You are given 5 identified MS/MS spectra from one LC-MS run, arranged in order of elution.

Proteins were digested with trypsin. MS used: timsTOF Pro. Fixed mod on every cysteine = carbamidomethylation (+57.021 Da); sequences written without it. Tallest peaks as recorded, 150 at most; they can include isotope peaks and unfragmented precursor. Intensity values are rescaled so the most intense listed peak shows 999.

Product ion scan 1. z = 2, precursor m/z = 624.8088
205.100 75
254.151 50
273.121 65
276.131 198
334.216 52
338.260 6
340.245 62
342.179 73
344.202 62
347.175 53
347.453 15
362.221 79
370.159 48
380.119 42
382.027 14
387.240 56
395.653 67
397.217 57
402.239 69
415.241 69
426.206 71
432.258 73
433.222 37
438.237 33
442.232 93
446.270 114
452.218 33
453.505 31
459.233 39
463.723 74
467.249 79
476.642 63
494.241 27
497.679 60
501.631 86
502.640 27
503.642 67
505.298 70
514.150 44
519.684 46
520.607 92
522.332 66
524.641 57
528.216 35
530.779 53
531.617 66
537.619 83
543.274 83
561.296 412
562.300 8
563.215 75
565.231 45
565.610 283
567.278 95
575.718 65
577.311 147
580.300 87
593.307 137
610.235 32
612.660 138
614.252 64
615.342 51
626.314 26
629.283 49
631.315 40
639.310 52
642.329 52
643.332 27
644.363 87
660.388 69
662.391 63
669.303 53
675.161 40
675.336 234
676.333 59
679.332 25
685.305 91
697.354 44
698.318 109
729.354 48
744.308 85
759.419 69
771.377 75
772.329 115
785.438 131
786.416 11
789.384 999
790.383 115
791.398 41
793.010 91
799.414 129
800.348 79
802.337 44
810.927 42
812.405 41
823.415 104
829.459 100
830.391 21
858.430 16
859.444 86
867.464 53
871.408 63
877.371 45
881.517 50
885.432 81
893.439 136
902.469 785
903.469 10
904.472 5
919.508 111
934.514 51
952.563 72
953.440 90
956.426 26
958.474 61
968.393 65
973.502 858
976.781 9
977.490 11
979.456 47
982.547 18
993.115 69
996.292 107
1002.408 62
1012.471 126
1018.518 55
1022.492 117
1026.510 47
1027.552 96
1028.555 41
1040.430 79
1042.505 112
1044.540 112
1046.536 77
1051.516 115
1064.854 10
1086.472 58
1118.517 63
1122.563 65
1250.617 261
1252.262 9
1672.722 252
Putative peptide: GFAAINNDGTLR
Confidence: 90%
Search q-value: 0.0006
Annotation:
| m/z | ion |
|---|---|
| 205.10 | b2 |
| 276.13 | b3 |
| 342.18 | int(INN) |
| 347.18 | b4 |
| 446.27 | y4 |
| 561.30 | y5 |
| 562.30 | y5 M+1 |
| 675.34 | y6 |
| 676.33 | y6 M+1 |
| 771.38 | y7-H2O |
| 789.38 | y7 |
| 790.38 | y7 M+1 |
| 885.43 | y8-NH3 |
| 902.47 | y8 |
| 903.47 | y8 M+1 |
| 904.47 | y8 M+2 |
| 973.50 | y9 |
| 1026.51 | y10-H2O |
| 1044.54 | y10 |

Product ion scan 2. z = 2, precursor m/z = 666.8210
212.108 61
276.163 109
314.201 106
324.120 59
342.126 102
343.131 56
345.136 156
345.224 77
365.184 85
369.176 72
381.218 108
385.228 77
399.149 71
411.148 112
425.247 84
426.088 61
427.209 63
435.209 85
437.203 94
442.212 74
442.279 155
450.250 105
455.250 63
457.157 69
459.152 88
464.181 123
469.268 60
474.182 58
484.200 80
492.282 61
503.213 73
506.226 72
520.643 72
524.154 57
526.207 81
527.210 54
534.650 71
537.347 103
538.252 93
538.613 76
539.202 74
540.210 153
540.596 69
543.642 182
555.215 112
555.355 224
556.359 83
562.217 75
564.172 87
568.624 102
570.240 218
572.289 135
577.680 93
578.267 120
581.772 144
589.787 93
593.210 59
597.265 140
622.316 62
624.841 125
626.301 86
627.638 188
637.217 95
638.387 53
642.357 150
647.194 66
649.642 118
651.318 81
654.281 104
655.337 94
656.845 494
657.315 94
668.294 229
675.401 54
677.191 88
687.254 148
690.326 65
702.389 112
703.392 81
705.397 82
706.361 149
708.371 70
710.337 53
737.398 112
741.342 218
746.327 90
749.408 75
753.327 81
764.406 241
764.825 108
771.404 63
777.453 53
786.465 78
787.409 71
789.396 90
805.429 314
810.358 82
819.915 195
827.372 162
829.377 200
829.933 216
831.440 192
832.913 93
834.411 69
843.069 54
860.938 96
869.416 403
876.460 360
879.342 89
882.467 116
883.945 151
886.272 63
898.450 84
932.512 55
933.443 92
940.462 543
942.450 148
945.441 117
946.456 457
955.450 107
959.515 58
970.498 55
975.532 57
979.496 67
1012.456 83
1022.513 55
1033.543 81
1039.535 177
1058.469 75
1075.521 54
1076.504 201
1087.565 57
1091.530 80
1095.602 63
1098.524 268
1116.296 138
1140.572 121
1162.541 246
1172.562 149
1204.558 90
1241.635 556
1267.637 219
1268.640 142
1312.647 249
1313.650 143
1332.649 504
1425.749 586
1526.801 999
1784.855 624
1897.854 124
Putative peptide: GLSEDEM[+15.9949]LPVAR
Confidence: 90%
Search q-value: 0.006
Annotation:
| m/z | ion |
|---|---|
| 345.22 | y3 |
| 369.18 | b4-H2O |
| 425.25 | y4-NH3 |
| 442.28 | y4 |
| 484.20 | b5-H2O |
| 538.25 | y9²⁺ |
| 555.36 | y5 |
| 556.36 | y5 M+1 |
| 581.77 | y10²⁺ |
| 702.39 | y6 |
| 703.39 | y6 M+1 |
| 827.37 | b8-CH4SO |
| 831.44 | y7 |
| 882.47 | y8-CH4SO |
| 946.46 | y8 |
| 1058.47 | y9-NH3 |
| 1075.52 | y9 |
| 1162.54 | y10 |
| 1332.65 | precursor |
Probable second peptide in the scan: TNEETIATTVAYANAM[+15.9949]RK (3+), giving y3 450.25, b4 474.18, y6 706.36, y8 940.46, y9 1039.54, y10 1140.57, y13 1425.75, y14 1526.80

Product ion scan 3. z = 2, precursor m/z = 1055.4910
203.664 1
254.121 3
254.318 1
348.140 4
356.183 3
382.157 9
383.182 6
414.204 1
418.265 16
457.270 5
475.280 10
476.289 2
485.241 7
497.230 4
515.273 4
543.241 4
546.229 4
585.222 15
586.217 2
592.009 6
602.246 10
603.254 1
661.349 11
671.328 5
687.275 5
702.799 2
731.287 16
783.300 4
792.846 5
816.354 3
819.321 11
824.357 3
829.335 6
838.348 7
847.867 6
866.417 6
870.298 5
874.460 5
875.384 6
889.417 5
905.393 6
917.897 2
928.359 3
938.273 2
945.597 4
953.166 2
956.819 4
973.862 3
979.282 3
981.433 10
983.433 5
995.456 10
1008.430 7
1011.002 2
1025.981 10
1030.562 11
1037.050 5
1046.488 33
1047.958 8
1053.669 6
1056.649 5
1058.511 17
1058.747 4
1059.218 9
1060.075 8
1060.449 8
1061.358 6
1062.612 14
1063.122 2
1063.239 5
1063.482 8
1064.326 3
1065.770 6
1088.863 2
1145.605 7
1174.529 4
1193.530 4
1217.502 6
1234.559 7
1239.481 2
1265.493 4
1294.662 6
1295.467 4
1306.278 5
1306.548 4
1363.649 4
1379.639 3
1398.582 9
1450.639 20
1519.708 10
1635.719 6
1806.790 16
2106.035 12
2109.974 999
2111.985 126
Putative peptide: [-17.0265]-QVGNYGESFDRNVGEGSALK
Confidence: 90%
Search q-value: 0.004
Annotation:
| m/z | ion |
|---|---|
| 418.27 | y4 |
| 457.27 | y5-H2O |
| 475.28 | y5 |
| 585.22 | b6-NH3 |
| 661.35 | y7 |
| 731.29 | b7 |
| 838.35 | b16-NH3²⁺ |
| 874.46 | y9 |
| 1030.56 | y10 |
| 1046.49 | precursor-H2O²⁺ |
| 2109.97 | precursor |

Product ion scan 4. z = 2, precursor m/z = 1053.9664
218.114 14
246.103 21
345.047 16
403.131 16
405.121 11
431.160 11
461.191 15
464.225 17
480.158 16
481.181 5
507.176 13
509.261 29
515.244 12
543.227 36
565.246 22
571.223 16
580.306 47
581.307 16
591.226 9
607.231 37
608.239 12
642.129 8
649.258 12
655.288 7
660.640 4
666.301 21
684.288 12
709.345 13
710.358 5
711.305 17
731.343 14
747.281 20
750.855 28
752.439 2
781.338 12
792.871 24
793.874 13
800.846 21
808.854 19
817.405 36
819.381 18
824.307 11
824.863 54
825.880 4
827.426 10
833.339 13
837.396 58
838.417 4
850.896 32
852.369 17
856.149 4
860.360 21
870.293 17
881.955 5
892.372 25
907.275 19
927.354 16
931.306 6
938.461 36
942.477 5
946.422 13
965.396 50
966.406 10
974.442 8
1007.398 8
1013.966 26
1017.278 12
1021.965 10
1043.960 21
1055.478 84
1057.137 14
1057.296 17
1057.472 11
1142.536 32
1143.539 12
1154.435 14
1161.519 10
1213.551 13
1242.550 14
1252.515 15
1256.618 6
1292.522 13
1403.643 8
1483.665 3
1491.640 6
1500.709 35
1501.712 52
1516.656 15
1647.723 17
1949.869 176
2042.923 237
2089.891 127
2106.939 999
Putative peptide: SASVDM[+15.9949]PFNGFTQEAYAQK
Confidence: 90%
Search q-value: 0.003
Annotation:
| m/z | ion |
|---|---|
| 218.11 | a3 |
| 246.10 | b3 |
| 509.26 | y4 |
| 580.31 | y5 |
| 581.31 | y5 M+1 |
| 607.23 | b6 |
| 608.24 | b6 M+1 |
| 709.35 | y6 |
| 750.86 | y13²⁺ |
| 819.38 | y7-H2O |
| 833.34 | b8-H2O |
| 837.40 | y7 |
| 938.46 | y8 |
| 965.40 | b9 |
| 966.41 | b9 M+1 |
| 1021.97 | precursor-CH4SO²⁺ |
| 1142.54 | y10 |
| 1143.54 | y10 M+1 |
| 1252.52 | b12-H2O |
| 1403.64 | y12 |
| 1483.67 | y13-NH3 |
| 1500.71 | y13 |
| 1501.71 | y13 M+1 |
| 1647.72 | y14 |
| 2106.94 | precursor |

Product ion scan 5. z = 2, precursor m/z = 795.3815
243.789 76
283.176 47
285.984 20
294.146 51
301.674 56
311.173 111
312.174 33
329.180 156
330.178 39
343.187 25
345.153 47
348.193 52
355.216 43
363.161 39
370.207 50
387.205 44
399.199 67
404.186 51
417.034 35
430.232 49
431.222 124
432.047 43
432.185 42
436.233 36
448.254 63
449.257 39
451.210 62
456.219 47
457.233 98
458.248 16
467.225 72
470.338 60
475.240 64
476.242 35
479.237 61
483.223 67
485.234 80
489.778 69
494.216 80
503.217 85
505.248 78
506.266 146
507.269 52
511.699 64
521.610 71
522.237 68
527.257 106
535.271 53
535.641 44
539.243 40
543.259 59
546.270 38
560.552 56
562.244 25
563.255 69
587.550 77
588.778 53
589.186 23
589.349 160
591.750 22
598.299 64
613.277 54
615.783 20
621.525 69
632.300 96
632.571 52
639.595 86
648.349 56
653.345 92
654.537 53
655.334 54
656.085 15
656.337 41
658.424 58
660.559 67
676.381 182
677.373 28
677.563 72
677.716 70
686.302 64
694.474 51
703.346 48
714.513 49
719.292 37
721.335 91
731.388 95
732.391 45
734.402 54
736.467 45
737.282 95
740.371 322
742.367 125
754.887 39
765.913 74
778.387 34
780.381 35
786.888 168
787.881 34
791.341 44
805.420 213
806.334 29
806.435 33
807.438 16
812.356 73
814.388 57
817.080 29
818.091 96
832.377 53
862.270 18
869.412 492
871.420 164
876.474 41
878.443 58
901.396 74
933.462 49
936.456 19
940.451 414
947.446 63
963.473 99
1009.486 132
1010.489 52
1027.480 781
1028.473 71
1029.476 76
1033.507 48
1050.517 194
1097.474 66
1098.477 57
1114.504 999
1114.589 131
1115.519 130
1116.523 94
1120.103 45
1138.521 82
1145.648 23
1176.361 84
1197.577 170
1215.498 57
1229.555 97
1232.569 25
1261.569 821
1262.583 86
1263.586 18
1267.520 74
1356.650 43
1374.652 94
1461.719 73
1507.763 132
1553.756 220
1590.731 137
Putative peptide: GASIFSSAESFAM[+15.9949]IR
Confidence: 99%
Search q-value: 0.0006
Annotation:
| m/z | ion |
|---|---|
| 311.17 | b4-H2O |
| 312.17 | b4-H2O M+1 |
| 329.18 | b4 |
| 505.25 | y9-H2O²⁺ |
| 506.27 | y4 |
| 507.27 | y4 M+1 |
| 632.30 | b7-H2O |
| 653.35 | y5 |
| 703.35 | b8-H2O |
| 721.34 | b8 |
| 740.37 | y6 |
| 805.42 | y7-CH4SO |
| 832.38 | b9-H2O |
| 869.41 | y7 |
| 940.45 | y8 |
| 1009.49 | y9-H2O |
| 1010.49 | y9-H2O M+1 |
| 1027.48 | y9 |
| 1050.52 | y10-CH4SO |
| 1097.47 | y10-NH3 |
| 1098.48 | y10-NH3 M+1 |
| 1114.50 | y10 |
| 1197.58 | y11-CH4SO |
| 1261.57 | y11 |
| 1262.58 | y11 M+1 |
| 1263.59 | y11 M+2 |
| 1356.65 | y12-H2O |
| 1374.65 | y12 |
| 1461.72 | y13 |